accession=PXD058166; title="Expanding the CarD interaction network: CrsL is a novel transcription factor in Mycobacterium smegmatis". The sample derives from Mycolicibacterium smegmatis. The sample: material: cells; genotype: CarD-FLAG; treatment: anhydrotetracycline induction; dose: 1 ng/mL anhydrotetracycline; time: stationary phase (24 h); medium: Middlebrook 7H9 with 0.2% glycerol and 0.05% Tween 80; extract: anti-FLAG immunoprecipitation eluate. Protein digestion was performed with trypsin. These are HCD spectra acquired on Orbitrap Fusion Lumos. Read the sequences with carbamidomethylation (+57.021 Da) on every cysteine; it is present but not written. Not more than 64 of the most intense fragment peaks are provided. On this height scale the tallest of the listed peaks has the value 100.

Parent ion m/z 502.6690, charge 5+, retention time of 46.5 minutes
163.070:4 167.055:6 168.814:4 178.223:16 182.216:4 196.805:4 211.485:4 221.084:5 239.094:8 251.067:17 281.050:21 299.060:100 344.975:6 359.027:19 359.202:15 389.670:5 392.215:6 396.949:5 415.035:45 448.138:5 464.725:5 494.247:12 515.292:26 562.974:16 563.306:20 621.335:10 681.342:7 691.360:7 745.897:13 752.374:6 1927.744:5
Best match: MGHIELAAPVTHIWYFKGVPSR (90%)
Mods: none
Calculated monoisotopic mass: 2508.3100 Da
Error: -0.6 ppm
Explained intensity: 24%
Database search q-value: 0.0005
From protein: DNA-directed RNA polymerase subunit beta' (rpoC, A0QS66)
Residues: 92-113
Species: Mycolicibacterium smegmatis
Fragment assignments: y3 = 359.202, y5 = 515.292, y14^3+ = 562.974, y14^3+ isotope = 563.306, b6 = 681.342, y12^2+ = 745.897, b7 = 752.374